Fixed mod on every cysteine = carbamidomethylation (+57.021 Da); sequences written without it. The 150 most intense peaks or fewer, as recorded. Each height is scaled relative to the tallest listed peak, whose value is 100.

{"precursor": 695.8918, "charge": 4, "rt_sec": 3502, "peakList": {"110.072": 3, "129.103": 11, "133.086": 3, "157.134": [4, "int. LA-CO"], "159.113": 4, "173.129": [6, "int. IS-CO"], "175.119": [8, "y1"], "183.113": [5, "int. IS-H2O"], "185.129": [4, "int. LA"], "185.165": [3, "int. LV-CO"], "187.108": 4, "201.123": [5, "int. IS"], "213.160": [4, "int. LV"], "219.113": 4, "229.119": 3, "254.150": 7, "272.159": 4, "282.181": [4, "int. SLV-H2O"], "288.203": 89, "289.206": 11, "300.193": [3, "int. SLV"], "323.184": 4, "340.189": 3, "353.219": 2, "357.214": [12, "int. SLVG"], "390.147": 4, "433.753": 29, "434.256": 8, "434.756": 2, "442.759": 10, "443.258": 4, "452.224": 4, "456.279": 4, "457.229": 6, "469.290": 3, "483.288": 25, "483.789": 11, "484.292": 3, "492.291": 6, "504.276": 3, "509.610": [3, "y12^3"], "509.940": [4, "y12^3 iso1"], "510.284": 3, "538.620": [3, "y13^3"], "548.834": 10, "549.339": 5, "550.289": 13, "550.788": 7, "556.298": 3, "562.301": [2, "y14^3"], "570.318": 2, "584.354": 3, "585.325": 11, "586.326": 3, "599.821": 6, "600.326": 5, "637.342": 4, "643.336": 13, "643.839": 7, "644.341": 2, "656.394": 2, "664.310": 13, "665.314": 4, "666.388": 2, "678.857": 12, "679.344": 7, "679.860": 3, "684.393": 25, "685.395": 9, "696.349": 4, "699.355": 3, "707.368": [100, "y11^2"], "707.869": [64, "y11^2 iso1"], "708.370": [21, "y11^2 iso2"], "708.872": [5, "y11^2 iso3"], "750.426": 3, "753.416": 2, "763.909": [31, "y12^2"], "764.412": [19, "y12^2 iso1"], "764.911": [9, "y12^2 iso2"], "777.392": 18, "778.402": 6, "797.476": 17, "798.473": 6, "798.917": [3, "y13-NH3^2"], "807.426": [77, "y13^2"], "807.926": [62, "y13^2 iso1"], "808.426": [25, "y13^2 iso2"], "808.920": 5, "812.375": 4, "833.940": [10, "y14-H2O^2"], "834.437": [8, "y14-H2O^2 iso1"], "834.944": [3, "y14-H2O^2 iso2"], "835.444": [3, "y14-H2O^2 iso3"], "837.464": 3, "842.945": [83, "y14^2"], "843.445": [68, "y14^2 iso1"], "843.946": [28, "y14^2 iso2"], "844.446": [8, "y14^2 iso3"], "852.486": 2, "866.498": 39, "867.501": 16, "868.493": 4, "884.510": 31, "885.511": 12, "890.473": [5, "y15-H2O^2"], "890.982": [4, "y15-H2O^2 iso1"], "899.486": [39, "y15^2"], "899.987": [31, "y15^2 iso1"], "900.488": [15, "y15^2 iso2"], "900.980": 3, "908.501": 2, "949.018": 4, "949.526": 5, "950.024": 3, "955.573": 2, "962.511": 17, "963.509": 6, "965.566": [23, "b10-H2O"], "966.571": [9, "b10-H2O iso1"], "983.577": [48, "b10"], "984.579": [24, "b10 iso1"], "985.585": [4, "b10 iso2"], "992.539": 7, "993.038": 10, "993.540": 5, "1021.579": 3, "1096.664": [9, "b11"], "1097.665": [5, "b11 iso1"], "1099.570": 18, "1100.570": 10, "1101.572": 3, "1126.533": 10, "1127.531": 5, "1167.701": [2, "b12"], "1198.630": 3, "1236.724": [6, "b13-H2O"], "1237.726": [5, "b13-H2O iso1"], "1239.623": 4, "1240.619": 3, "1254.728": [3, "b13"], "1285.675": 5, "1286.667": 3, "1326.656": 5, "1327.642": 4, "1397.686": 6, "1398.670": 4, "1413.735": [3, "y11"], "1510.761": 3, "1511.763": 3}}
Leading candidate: ILAISLVGSELASLYQEIEMGLKFR
Confidence: fairly confident
PTMs: none; Theoretical neutral mass: 2779.5194 Da; Precursor error: +6.7 ppm; Intensity explained: 55%; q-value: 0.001; Stretches of unproven order: I1-E10, Y15-F24

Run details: Taxon: Homo sapiens. Protease for the digest: trypsin. MS2 spectra: HCD, acquired on Q Exactive.